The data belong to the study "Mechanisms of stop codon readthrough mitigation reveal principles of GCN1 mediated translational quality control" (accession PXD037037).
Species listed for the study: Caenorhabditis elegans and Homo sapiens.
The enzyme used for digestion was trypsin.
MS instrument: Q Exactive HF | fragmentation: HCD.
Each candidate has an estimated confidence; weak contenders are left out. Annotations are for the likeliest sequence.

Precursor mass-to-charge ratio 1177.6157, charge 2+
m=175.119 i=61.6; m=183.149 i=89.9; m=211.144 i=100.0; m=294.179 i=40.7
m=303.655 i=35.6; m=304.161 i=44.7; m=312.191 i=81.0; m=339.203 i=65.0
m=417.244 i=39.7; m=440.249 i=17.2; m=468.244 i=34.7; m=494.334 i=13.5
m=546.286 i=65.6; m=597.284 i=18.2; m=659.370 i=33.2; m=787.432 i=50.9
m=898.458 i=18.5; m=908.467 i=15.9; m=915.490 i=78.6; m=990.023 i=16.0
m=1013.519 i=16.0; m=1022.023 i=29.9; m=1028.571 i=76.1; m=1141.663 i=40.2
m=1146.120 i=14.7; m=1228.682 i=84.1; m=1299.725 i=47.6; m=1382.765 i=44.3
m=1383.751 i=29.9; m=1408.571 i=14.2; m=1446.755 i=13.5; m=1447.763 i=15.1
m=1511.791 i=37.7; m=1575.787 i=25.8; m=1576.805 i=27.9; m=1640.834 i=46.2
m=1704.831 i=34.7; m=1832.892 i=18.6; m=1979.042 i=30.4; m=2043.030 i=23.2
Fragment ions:
m/z 175.119: y1
m/z 183.149: a2
m/z 211.144: b2
m/z 294.179: b3-H2O
m/z 304.161: y2
m/z 312.191: b3
m/z 339.203: int(PLQ)
m/z 417.244: y3
m/z 440.249: int(TPLQ)
m/z 468.244: int(PLQE)
m/z 546.286: y4
m/z 597.284: int(PLQEE)
m/z 659.370: y5
m/z 787.432: y6
m/z 898.458: y7-NH3
m/z 908.467: b8
m/z 915.490: y7
m/z 990.023: y17-CH4SO^2
m/z 1013.519: y17-NH3^2
m/z 1022.023: y17^2
m/z 1028.571: y8
m/z 1141.663: y9
m/z 1228.682: y10
m/z 1299.725: y11
m/z 1382.765: y12-CH4SO
m/z 1446.755: y12
m/z 1447.763: y12 iso1
m/z 1575.787: y13
m/z 1640.834: y14-CH4SO
m/z 1704.831: y14
m/z 1832.892: y15
m/z 1979.042: y17-CH4SO
m/z 2043.030: y17
Putative peptide: PLTPLQEEM[Oxidation]ASLLQQIEIER - 0.99
Modified residues: oxidation on M9
Calculated mass: 2353.2199 Da
Matched intensity: 89%
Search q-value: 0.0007
From protein: Large ribosomal subunit protein mL46 (MRPL46, Q9H2W6)
Organism: Homo sapiens
Observed mass: 2353.217 Da